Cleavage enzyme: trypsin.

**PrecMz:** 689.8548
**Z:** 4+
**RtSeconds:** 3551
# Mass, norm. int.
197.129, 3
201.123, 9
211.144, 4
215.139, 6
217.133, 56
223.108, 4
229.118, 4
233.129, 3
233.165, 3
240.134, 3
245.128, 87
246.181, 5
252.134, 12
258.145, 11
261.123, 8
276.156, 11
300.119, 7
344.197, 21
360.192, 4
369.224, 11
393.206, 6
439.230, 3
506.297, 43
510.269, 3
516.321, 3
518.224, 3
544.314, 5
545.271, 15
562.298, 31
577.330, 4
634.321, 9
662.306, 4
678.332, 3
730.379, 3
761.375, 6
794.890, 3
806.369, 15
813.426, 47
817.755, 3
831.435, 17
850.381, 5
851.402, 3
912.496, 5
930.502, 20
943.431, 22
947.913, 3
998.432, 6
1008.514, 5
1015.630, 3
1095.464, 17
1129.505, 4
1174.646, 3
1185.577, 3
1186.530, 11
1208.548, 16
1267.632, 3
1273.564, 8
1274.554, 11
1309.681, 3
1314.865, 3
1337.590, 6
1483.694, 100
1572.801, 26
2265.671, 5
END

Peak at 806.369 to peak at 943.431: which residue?
For a gap of 137.062, the match is histidine (H), with residue mass 137.059.

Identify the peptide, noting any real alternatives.
KVGYNPATVPFVPISGWHGDNMIEK, 0.99

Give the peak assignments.
int(VP) (197.129) | int(TV) (201.123) | b2-NH3 (211.144) | int(PF-CO) (217.133) | int(PF) (245.128) | y4-NH3++ (252.134) | y2-H2O (258.145) | y2 (276.156) | int(VPF) (344.197) | b5-NH3 (545.271) | b5 (562.298) | y5 (634.321) | int(PISGWH) (678.332) | b7 (730.379) | y7 (806.369) | b8-H2O (813.426) | b8 (831.435) | b9-H2O (912.496) | b9 (930.502) | y8 (943.431) | y9 (1129.505) | y10 (1186.530) | y11 (1273.564) | y13 (1483.694)

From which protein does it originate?
Elongation factor 1-alpha (G4VAD2), residues 180 to 204; the same sequence is also encoded elsewhere (other genes: 1).